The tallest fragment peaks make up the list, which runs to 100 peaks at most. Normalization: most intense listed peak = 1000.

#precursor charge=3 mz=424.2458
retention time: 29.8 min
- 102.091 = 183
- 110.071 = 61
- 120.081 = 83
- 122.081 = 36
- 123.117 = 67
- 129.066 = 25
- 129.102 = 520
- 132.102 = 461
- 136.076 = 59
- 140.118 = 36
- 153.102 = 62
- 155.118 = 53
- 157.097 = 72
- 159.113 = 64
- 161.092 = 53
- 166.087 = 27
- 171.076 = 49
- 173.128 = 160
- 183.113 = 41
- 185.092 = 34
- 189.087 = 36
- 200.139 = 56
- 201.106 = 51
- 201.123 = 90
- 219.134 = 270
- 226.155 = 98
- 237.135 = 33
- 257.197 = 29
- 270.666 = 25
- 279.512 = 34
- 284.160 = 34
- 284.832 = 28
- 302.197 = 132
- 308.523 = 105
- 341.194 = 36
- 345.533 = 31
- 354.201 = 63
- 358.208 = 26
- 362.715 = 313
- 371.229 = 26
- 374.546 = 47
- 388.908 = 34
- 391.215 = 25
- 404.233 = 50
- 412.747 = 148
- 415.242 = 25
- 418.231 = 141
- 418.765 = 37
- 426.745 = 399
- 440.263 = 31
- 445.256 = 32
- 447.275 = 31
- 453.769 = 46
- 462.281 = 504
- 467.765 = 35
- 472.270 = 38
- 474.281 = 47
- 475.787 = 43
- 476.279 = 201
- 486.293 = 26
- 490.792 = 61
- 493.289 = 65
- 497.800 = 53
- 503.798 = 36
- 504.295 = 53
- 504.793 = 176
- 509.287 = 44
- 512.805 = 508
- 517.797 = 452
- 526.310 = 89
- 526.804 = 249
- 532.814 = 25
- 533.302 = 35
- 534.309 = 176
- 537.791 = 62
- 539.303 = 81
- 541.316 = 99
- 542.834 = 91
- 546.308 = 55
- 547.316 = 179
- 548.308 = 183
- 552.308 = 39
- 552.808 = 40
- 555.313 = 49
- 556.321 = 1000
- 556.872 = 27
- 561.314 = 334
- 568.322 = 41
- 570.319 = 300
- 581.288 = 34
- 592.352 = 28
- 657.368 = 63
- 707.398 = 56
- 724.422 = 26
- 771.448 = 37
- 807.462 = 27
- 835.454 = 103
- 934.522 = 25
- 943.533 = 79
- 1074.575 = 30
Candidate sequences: {"SPRVQRQVTSL": 0.99}
Modified residues: none
Elemental formula: C53H95N19O17
Monoisotopic mass: 1269.7153 Da
Precursor mass error: +0.2 ppm
Share of listed intensity explained: 37%
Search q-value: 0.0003
From protein: E3 ubiquitin-protein ligase MYCBP2 (MYCBP2, O75592)
Protein positions: 4051-4061
Neutral mass: 1269.716 Da
Assigned peaks:
132.102 y1
517.797 b9-H2O²⁺
426.745 b7²⁺
561.314 b10-H2O²⁺
362.715 b6²⁺
570.319 b10²⁺
219.134 y2
526.804 b9²⁺
476.279 b8²⁺
547.316 y5
418.231 b7-NH3²⁺
835.454 b7-NH3
201.123 y2-H2O
157.097 a2
354.201 b6-NH3²⁺
707.398 b6-NH3
568.322 b5
341.194 b3
467.765 b8-NH3²⁺
185.092 b2
440.263 b4
592.352 y10²⁺
724.422 b6
934.522 b8-NH3

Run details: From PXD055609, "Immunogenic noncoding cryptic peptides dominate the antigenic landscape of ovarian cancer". The sample originates from Homo sapiens. Recorded for this sample: clinical group: metastatic ovarian cancer; extract: HLA class I immunopeptidome. No protease was added before measurement. Instrument and fragmentation method: Orbitrap Eclipse, HCD.